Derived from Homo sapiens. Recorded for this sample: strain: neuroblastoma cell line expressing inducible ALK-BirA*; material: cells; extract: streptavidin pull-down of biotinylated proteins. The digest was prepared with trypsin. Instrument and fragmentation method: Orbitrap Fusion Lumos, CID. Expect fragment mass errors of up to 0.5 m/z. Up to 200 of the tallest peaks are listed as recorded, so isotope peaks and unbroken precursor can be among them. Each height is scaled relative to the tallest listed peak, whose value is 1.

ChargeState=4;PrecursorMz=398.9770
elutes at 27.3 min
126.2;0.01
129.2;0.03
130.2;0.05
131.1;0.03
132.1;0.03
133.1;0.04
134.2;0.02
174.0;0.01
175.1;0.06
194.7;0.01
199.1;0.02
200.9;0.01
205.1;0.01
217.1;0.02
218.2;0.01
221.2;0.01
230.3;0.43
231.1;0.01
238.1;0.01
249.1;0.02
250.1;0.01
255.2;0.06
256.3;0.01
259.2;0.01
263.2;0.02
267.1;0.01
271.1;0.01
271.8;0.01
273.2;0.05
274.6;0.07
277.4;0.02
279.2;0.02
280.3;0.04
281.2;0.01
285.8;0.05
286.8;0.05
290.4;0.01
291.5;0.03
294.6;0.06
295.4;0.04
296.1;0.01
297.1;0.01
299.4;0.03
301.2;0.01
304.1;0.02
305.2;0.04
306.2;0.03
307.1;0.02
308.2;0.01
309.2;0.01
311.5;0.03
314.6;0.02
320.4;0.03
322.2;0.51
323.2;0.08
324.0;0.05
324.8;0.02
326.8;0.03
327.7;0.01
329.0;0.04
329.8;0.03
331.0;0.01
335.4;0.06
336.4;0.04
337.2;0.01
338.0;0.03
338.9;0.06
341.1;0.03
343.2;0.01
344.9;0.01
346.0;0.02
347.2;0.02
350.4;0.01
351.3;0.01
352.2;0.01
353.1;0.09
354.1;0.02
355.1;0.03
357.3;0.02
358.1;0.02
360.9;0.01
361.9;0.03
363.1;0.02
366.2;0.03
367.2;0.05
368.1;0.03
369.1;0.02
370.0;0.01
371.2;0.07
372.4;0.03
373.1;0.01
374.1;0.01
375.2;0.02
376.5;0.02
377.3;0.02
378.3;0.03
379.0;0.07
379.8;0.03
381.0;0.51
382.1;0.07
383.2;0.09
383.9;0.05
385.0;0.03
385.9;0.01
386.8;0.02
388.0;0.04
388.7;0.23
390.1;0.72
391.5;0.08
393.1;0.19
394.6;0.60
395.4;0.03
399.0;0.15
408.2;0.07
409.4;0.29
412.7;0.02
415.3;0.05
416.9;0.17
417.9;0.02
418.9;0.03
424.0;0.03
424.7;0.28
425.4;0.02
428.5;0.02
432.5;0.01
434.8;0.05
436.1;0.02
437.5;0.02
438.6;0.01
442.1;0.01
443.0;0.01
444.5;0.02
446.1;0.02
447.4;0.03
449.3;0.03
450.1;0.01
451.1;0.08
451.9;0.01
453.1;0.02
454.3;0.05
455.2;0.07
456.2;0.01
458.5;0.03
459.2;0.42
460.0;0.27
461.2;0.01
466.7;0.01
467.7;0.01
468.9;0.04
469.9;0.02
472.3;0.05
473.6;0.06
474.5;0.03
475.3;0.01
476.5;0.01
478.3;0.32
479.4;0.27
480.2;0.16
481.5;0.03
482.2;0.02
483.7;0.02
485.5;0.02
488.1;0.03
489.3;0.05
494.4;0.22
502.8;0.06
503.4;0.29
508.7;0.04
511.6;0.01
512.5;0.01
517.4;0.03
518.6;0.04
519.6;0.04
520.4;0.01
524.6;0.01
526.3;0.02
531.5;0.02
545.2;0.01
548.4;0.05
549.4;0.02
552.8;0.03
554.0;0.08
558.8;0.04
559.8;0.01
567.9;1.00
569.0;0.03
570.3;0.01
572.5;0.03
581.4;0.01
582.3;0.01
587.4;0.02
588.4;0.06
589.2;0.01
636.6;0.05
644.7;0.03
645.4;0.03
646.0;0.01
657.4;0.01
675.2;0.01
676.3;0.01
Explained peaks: 175.1 y1+ +R, 322.2 y2+ +F, 459.2 y3+ +H, 230.3 y3++, 588.4 y4+ +E, 388.7 y6++ +TS, 409.4 b4++, 567.9 b7++ +TSE, 424.7 b8+++ +H, 494.4 b6-H2O++ or y8-NH3++, 394.6 precursor-H2O++++, 589.2 y4+ iso1
Leading candidate: K(+304.21)RVETSEHFR
Posterior probability: 0.85
Close rivals: (+304.21)-KRVETSEHFR 0.10
Positional isomers that this scan does not fully resolve.
PTMs: a TMTpro tag on K1
Calculated monoisotopic mass: 1591.8755 Da
Species: Homo sapiens
Observed mass: 1591.879 Da
Residues whose order the peaks leave open: K1-E4, T5-S6